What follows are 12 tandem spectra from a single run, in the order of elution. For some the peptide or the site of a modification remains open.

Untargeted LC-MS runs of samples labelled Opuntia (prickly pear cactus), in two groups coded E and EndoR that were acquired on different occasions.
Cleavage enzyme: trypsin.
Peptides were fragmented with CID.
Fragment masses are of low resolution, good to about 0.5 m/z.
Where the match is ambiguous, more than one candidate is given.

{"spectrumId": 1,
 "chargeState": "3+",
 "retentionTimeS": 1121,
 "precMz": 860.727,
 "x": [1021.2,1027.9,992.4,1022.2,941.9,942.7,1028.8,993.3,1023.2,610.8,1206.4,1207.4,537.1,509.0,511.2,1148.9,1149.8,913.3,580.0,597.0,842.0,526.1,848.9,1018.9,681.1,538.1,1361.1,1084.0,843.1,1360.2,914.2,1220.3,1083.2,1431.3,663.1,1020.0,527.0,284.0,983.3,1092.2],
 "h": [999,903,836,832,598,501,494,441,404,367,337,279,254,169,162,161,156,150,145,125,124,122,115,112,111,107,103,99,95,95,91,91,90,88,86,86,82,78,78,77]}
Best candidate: PADNQATGSGSTASDAKPSGQDTSTTK (0.90)
Calculated mass: 2579.1583 Da | Intensity explained: 59% | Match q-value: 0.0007
Peak assignments:
537.1 → y5
1021.2 → y10
511.2 → y10++
1220.3 → y12
610.8 → y12++
913.3 → y19++
941.9 → y20++
992.4 → y21++
1027.9 → y22++
1092.2 → y23++
1148.9 → y24++
1206.4 → y25++
284.0 → b3
526.1 → b5
597.0 → b6
1360.2 → b15
1431.3 → b16
983.3 → y21-H2O++
1018.9 → y22-H2O++
509.0 → b5-NH3
681.1 → b7-NH3 or b15++
538.1 → y5 M+1

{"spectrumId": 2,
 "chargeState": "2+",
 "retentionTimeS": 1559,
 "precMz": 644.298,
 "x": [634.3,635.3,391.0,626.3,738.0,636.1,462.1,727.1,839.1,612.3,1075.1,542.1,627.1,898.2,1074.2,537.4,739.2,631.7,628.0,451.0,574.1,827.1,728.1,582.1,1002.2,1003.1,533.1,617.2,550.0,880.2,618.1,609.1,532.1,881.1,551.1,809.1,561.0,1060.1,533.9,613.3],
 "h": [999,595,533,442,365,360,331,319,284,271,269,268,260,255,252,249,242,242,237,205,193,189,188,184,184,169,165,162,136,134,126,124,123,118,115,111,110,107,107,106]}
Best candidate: EGVYTSTVC[Carbamidomethyl]GSK (0.99)
Calculated mass: 1286.5813 Da | Intensity explained: 13% | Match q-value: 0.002
Peak assignments:
451.0 → y4
738.0 → y7
839.1 → y8
1002.2 → y9
532.1 → b5-H2O or y5-H2O
550.0 → y5 or b5

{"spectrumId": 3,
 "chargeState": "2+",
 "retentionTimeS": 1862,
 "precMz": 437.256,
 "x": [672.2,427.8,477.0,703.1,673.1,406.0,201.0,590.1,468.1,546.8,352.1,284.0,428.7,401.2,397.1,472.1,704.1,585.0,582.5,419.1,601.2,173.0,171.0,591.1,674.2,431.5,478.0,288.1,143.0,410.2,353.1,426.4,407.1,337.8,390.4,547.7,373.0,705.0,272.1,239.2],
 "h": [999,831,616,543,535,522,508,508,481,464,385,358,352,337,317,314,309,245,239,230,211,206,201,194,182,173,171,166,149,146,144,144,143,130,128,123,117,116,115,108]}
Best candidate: GILIAGDSK (0.90)
Calculated mass: 872.4967 Da | Intensity explained: 48% | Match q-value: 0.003
Peak assignments:
406.0 → y4
477.0 → y5
239.2 → y5++
590.1 → y6
703.1 → y7
352.1 → y7++
171.0 → b2
284.0 → b3
397.1 → b4
468.1 → b5
143.0 → a2
427.8 → prec-H2O++
407.1 → y4 M+1
478.0 → y5 M+1
591.1 → y6 M+1
704.1 → y7 M+1

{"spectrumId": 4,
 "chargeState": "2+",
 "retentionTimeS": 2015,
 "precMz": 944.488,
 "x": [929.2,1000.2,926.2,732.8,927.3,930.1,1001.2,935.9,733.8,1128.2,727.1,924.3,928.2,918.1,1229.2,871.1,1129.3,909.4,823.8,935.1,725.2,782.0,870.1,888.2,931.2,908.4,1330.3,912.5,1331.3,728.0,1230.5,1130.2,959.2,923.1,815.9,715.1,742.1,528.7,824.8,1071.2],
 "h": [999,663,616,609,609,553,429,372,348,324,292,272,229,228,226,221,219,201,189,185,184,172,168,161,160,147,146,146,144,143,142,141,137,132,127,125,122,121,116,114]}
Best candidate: QLTSQTTGAAPVEGETVAK (0.90)
Calculated mass: 1886.9585 Da | Intensity explained: 48% | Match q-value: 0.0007 | Peptide ends: one end was not made by the enzyme
Peak assignments:
929.2 → y9
1000.2 → y10
1071.2 → y11
1128.2 → y12
1229.2 → y13
1330.3 → y14
823.8 → y17++
888.2 → b9
959.2 → b10
715.1 → y7-H2O
742.1 → b7-H2O
870.1 → b9-H2O
871.1 → b9-NH3
935.1 → prec-H2O++
930.1 → y9 M+1
1001.2 → y10 M+1
1129.3 → y12 M+1
1331.3 → y14 M+1

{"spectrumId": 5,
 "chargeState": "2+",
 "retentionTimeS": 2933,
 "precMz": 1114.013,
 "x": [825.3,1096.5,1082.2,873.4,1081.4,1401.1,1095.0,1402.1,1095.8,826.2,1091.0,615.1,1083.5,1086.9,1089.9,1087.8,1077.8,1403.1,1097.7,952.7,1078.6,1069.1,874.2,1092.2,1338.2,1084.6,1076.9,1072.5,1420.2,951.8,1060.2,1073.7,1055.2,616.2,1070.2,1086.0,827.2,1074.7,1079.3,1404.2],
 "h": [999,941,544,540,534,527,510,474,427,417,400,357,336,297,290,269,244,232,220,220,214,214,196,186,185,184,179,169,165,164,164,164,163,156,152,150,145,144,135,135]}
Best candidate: not identified

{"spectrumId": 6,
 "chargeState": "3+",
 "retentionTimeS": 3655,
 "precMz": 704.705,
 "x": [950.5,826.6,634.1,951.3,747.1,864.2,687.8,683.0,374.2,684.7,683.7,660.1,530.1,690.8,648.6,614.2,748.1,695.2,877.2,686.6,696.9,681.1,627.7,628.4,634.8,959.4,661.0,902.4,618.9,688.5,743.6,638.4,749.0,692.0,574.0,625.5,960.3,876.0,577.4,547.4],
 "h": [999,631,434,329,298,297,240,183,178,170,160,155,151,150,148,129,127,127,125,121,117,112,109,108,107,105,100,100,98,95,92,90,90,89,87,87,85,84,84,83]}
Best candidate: VIPSGGIIVLTDAEPNTC[Carbamidomethyl]GAK (0.60)
Peak assignments:
374.2 → y7++
902.4 → y18++
950.5 → y19++
618.9 → b13++

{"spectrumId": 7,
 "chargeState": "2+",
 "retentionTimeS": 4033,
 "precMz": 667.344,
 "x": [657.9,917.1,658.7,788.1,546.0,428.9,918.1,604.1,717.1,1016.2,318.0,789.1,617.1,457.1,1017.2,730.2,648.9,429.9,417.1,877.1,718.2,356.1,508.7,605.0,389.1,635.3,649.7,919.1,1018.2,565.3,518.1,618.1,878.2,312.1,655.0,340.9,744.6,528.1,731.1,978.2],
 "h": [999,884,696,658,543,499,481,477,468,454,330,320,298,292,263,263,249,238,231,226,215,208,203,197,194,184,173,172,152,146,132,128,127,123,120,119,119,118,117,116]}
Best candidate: FGIVEALM[Oxidation]TTVH (0.99)
Calculated mass: 1332.6748 Da | Intensity explained: 76% | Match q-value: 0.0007 | Peptide ends: one end was not made by the enzyme
Peak assignments:
356.1 → y3
457.1 → y4
604.1 → y5
717.1 → y6
788.1 → y7
917.1 → y8
1016.2 → y9
508.7 → y9++
565.3 → y10++
318.0 → b3
417.1 → b4
546.0 → b5
617.1 → b6
730.2 → b7
877.1 → b8
978.2 → b9
528.1 → b5-H2O
389.1 → a4
518.1 → a5
657.9 → prec-H2O++
605.0 → y5 M+1
618.1 → b6 M+1
718.2 → y6 M+1
731.1 → b7 M+1
789.1 → y7 M+1
878.2 → b8 M+1
918.1 → y8 M+1
1017.2 → y9 M+1

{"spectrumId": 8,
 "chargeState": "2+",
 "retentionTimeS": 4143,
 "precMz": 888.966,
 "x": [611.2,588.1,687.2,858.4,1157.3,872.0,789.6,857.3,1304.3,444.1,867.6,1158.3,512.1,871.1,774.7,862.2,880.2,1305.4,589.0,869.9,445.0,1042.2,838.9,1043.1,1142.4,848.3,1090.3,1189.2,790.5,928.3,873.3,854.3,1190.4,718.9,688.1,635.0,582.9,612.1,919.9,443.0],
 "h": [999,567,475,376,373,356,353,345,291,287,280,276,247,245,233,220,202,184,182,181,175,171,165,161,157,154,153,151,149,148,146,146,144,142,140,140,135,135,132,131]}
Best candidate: LDIMFNN[Deamidated]AGIVGSPVTK (0.50); or LDIMFN[Deamidated]NAGIVGSPVTK (0.40)
The fragments leave the site open.
Peak assignments, taking the likeliest candidate:
444.1 → y4
588.1 → y6
687.2 → y7
857.3 → y9
928.3 → y10
1157.3 → y12
774.7 → y15++
1090.3 → b10
589.0 → y6 M+1
688.1 → y7 M+1
1158.3 → y12 M+1

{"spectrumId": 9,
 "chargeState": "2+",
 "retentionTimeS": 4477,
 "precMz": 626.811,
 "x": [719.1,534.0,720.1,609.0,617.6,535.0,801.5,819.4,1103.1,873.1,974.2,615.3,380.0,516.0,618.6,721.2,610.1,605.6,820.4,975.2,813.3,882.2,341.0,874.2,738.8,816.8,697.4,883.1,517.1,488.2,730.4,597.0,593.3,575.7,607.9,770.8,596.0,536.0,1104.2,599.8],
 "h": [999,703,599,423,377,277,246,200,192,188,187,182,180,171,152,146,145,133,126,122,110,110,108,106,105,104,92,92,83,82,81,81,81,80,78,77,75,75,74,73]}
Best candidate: LGISYPELTEM (0.98)
Calculated mass: 1251.6057 Da | Intensity explained: 57% | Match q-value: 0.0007 | Peptide ends: one end was not made by the enzyme
Peak assignments:
380.0 → y3
719.1 → y6
882.2 → y7
534.0 → b5
873.1 → b8
974.2 → b9
1103.1 → b10
516.0 → b5-H2O
617.6 → prec-H2O++
535.0 → b5 M+1
720.1 → y6 M+1
874.2 → b8 M+1
975.2 → b9 M+1
1104.2 → b10 M+1

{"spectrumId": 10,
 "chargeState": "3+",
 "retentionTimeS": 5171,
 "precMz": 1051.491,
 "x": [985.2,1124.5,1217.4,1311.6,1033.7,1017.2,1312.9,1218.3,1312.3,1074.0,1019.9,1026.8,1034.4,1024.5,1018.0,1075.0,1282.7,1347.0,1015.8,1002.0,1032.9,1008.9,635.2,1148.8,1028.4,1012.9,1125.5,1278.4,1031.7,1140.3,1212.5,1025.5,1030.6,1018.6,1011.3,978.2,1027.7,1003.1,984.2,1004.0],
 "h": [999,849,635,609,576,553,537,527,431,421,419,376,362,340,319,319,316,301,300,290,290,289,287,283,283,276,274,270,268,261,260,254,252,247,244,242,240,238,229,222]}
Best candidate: SSLGDEEWTLYEQVAVAAMDC[Carbamidomethyl]HSLNVAR selected as M+1 (0.60)
Peak assignments:
1018.0 → y18++
1074.0 → y19++
1124.5 → y20++
1217.4 → y21++
1347.0 → b24++ or y23++

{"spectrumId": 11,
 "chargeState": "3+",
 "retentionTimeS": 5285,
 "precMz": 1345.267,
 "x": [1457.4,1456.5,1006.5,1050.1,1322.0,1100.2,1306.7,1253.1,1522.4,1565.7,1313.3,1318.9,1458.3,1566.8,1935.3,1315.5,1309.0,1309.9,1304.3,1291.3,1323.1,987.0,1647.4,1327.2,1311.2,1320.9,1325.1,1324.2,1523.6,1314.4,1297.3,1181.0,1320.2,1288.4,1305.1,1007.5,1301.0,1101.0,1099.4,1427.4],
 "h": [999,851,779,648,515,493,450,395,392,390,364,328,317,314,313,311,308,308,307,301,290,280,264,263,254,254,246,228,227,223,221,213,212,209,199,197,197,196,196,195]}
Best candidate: VLADEVLYSMPM[Oxidation]YGSYVSGPC[Carbamidomethyl]DGVYYLYNYDEAGR selected as M+1 (0.75); or VLADEVLYSM[Oxidation]PMYGSYVSGPC[Carbamidomethyl]DGVYYLYNYDEAGR selected as M+1 (0.15)
The fragments leave the site open.
Peak assignments, taking the likeliest candidate:
987.0 → y8
1100.2 → y9
1006.5 → y17++
1050.1 → y18++
1099.4 → y19++
1181.0 → y20++
1253.1 → y22++
1456.5 → y25++
1522.4 → y26++
1565.7 → y27++
1647.4 → y28++
1304.3 → b24++
1101.0 → y9 M+1

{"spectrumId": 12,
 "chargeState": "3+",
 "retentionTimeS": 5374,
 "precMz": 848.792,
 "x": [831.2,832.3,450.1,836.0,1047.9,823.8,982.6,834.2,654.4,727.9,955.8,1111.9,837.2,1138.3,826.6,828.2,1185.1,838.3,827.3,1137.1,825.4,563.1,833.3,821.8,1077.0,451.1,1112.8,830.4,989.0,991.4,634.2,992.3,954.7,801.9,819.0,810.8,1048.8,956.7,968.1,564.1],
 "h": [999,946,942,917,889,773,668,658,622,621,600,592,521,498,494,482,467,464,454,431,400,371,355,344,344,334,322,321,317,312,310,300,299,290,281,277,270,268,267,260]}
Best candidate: PASQTPSQAVAVGIFQINTAIGAFR (0.60)
Peak assignments:
450.1 → y4
563.1 → y5
634.2 → y6
654.4 → b14++
727.9 → b15++
955.8 → b19++
991.4 → b20++
1047.9 → b21++
1077.0 → b22++
1111.9 → b23++
451.1 → y4 M+1